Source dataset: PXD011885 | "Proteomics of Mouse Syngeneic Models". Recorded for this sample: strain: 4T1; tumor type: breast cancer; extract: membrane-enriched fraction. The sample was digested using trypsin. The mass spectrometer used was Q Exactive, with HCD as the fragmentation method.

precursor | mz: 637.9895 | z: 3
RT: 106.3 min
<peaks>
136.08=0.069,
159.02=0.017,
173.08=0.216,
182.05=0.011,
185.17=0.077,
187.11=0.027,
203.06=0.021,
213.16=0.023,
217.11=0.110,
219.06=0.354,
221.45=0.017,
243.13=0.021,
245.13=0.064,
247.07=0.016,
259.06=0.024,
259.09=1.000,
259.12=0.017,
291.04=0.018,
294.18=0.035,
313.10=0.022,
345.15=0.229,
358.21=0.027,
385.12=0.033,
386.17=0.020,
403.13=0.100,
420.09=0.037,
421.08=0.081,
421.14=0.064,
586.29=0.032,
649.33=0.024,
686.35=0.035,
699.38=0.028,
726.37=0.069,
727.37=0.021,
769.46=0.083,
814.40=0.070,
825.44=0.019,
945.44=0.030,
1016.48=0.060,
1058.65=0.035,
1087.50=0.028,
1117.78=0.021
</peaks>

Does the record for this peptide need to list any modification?
Negative.

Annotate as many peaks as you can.
136.08 = imm Y, 185.17 = a2, 213.16 = b2, 294.18 = y2, 586.29 = y4, 699.38 = y5, 726.37 = b7, 814.40 = y6, 825.44 = b8, 945.44 = y7, 1016.48 = y8, 1087.50 = y9

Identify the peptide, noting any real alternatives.
* LVQEGAQVAAMDLYEFK | high, 99%